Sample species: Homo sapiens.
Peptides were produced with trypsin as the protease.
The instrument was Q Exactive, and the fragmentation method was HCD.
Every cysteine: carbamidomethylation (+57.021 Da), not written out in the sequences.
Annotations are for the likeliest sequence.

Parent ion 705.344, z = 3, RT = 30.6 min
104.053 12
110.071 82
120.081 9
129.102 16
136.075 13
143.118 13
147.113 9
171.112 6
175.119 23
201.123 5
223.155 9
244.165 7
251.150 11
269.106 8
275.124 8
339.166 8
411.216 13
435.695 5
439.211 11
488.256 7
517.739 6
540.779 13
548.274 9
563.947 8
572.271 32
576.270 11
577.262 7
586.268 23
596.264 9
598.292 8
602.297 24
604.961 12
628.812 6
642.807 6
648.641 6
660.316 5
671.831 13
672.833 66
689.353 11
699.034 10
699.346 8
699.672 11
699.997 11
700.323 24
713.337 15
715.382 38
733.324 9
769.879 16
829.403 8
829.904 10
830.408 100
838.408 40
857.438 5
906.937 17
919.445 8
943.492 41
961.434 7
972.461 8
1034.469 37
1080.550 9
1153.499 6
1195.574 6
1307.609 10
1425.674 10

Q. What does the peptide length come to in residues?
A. A total of 18 residues.

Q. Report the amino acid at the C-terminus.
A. It is arginine (R).

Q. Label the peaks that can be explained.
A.
y1	175.119
y4	488.256
y5	602.297
y6	715.382
y7	830.408
y8	943.492
y9	1080.550
y9^2	540.779
y10	1195.574
y10^2	598.292
y12	1425.674
y12^2	713.337
y13^2	769.879
y14^2	838.408
y15^2	906.937
y15^3	604.961
y16^2	972.461
y16^3	648.641
b2	171.112
b4	439.211
b5	576.270
b6	689.353
b8	919.445
b9	1034.469
b9^2	517.739
b10^2	586.268
b11^2	642.807
b12^2	700.323
y14-H2O^2	829.403
b10-H2O^2	577.262
a2	143.118
a4	411.216
a5	548.274
precursor-H2O^3	699.346
precursor-NH3^3	699.672
int(HL-CO)	223.155
int(HL)	251.150
int(MH)	269.106
int(HH)	275.124
imm(M)	104.053
imm(H)	110.071
y14-H2O^2 iso1	829.904

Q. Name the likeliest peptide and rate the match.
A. GLMHHLTEDHLDLNNAQR, probability 99%